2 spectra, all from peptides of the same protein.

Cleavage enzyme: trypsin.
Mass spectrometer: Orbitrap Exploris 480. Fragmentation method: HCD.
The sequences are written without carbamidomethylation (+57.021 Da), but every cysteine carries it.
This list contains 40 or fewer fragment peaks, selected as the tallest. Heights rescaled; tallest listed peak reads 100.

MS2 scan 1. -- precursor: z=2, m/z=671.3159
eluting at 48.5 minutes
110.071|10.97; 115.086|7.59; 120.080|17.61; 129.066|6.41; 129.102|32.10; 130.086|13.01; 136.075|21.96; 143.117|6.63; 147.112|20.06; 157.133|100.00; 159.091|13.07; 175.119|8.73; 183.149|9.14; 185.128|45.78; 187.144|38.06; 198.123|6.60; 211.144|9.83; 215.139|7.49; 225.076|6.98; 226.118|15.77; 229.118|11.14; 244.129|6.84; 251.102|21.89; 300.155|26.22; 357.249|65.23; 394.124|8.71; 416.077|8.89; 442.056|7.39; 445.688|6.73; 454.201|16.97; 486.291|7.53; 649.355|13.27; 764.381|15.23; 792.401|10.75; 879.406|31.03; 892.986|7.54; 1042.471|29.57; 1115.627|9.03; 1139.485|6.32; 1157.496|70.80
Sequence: ALDYDDYEPLK (secure, 99%)
Marked peaks:
m/z 129.102: y1-H2O
m/z 130.086: y1-NH3
m/z 136.075: Y immonium
m/z 147.112: y1
m/z 157.133: a2
m/z 183.149: PL-CO internal
m/z 185.128: b2
m/z 211.144: PL internal
m/z 229.118: LD internal
m/z 300.155: b3
m/z 357.249: y3
m/z 394.124: DYD internal
m/z 486.291: y4
m/z 649.355: y5
m/z 764.381: y6
m/z 879.406: y7
m/z 1042.471: y8
m/z 1139.485: y9-H2O
m/z 1157.496: y9

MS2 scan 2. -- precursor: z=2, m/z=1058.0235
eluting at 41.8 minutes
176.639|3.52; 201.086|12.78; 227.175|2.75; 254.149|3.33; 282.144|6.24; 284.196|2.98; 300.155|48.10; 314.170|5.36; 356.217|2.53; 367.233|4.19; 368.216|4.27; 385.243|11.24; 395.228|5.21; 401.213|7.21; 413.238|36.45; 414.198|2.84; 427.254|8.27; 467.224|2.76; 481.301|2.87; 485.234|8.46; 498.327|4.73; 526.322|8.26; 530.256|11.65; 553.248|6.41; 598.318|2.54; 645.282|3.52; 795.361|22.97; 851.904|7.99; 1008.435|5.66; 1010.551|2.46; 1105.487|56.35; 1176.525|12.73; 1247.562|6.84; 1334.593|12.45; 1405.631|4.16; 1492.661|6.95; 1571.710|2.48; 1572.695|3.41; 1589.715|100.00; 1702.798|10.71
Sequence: EAVILPSASAAPPHEDEPER (secure, 99%)
Marked peaks:
m/z 201.086: b2
m/z 227.175: IL internal
m/z 282.144: b3-H2O
m/z 284.196: AVI internal
m/z 300.155: b3
m/z 385.243: a4
m/z 395.228: b4-H2O
m/z 401.213: y3
m/z 413.238: b4
m/z 414.198: PSASA internal
m/z 485.234: PSASAA internal
m/z 498.327: a5
m/z 526.322: b5
m/z 530.256: y4
m/z 645.282: y5
m/z 795.361: y15++
m/z 851.904: y16++
m/z 1008.435: y8
m/z 1010.551: b11
m/z 1105.487: y9
m/z 1176.525: y10
m/z 1247.562: y11
m/z 1334.593: y12
m/z 1405.631: y13
m/z 1492.661: y14
m/z 1571.710: y15-H2O
m/z 1572.695: y15-NH3
m/z 1589.715: y15
m/z 1702.798: y16

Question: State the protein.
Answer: BnaC04g15710D protein (BnaC04g15710D, A0A078FTS7, Brassica napus).

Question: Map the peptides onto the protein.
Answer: ALDYDDYEPLK (306-316), EAVILPSASAAPPHEDEPER (445-464).

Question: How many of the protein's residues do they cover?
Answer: 31 of its 472 residues (7%).